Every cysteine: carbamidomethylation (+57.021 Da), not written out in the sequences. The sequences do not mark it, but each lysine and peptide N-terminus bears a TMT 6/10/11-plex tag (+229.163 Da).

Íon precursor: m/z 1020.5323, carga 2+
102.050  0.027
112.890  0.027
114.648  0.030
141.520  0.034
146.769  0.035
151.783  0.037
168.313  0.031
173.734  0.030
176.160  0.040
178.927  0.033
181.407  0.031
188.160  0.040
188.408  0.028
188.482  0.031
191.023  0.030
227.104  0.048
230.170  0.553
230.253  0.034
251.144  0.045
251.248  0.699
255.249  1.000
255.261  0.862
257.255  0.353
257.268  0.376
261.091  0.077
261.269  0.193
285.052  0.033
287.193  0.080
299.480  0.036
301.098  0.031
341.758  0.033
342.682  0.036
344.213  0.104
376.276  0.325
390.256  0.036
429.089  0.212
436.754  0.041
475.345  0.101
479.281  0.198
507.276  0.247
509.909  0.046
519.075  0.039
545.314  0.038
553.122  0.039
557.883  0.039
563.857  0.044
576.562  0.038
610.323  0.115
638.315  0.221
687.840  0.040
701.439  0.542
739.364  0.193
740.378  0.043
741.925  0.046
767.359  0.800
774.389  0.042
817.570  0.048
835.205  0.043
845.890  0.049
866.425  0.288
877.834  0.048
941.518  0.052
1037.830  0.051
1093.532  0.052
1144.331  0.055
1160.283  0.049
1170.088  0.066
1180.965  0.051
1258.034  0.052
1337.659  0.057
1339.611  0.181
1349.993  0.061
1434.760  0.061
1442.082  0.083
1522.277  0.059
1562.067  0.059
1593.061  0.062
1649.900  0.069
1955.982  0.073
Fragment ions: 376.28 (y1), 475.35 (y2), 701.44 (y4), 287.19 (b1), 344.21 (b2), 507.28 (b3), 638.32 (b4), 767.36 (b5), 866.43 (b6), 1339.61 (b10), 479.28 (a3), 610.32 (a4), 739.36 (a5), 230.17 (tag ion)
Rank 1: GGYMEVINMDPEVK (confidence 99%)
Modified residues: only the fixed ones
Chemical formula: C84[13C]8H148N18[15N]2O27S2
Calculated monoisotopic mass: 2039.0473 Da
Mass error: +1.3 ppm
Bond coverage: 9 of 13
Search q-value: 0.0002

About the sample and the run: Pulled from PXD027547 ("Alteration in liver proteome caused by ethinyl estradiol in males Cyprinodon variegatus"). The sample originates from Cyprinodon variegatus. The sample: run type: fraction series; material: liver; sex: male; TMT mix: 5 ethinyl estradiol 100 ng/L pools and 5 solvent control (DMSO) pools; time: 7 days exposure. Cleaved with trypsin. Acquired on LTQ Orbitrap Elite.